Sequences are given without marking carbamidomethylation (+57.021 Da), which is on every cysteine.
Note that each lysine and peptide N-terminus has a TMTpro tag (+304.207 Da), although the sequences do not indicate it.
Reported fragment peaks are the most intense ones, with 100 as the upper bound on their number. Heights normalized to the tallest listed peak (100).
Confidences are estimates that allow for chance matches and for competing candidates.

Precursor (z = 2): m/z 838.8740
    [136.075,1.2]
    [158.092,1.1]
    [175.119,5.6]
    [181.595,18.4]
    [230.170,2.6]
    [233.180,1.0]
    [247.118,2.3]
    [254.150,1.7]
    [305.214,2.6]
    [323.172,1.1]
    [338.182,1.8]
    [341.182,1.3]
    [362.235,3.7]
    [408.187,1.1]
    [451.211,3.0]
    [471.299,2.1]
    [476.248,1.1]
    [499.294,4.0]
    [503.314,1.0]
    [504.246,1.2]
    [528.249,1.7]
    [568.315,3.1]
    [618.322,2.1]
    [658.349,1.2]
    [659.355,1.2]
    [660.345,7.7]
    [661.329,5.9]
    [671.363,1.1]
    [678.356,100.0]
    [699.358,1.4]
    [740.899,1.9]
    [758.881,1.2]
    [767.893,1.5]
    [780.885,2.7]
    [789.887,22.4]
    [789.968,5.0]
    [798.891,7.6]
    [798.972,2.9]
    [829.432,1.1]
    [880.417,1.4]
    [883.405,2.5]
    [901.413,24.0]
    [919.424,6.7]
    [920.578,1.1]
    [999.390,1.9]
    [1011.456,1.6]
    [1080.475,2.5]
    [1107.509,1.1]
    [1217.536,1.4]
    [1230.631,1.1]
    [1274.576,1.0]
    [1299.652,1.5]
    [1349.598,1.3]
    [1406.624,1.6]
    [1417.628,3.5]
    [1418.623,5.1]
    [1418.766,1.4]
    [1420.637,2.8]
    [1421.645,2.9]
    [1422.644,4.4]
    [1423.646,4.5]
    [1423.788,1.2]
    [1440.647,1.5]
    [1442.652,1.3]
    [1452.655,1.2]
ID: GHS[+79.9663]MSDPGVSYR
Probability: 0.99
Formula: C61[13C]7H107N18[15N]2O25PS
Monoisotopic mass: 1675.7350 Da
Precursor error: -0.9 ppm
Bond coverage: 7 of 11
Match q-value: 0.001
Specificity: one end was not made by the enzyme
Residues the ladder does not order: S5-D6, P7-S10
Matched peaks: Y immonium (136.075), y1-NH3 (158.092), y1 (175.119), int. PGV (254.150), whole tag (305.214), y2 (338.182), int. PGVS (341.182), b1 (362.235), y3-NH3 (408.187), b6-H3PO4 2+ (451.211), a2 (471.299), b2 (499.294), int. PGVSY (504.246), b8-H3PO4 2+ (528.249), b3-H3PO4 (568.315), y6-H2O (660.345), y6-NH3 (661.329), y6 (678.356), b4-H3PO4 (699.358), precursor-H3PO4 2+ (789.887), y8 (880.417), b6-H3PO4 (901.413), b6 (999.390), y9 (1011.456), y10-H3PO4 (1080.475), y11-H3PO4 (1217.536)

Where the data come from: The sample was taken from Mus musculus. Urea lysis, reduction/alkylation, Lys-C/trypsin digestion, TMT16plex (heart, kidney) or TMT11plex (liver) labelling with pooled reference channel, Fe-NTA phosphopeptide enrichment; nanoLC on Orbitrap Eclipse/Lumos, SPS-MS3, FAIMS. Sample conditions: strain: Collaborative Cross strains (mixed in multiplex); material: heart; treatment: fasted 6 hours; extract: Fe-NTA phosphopeptide enrichment; multiplexed samples: male and female mice of 58 Collaborative Cross strains plus pooled reference. The digestion used trypsin. Fragmented by HCD.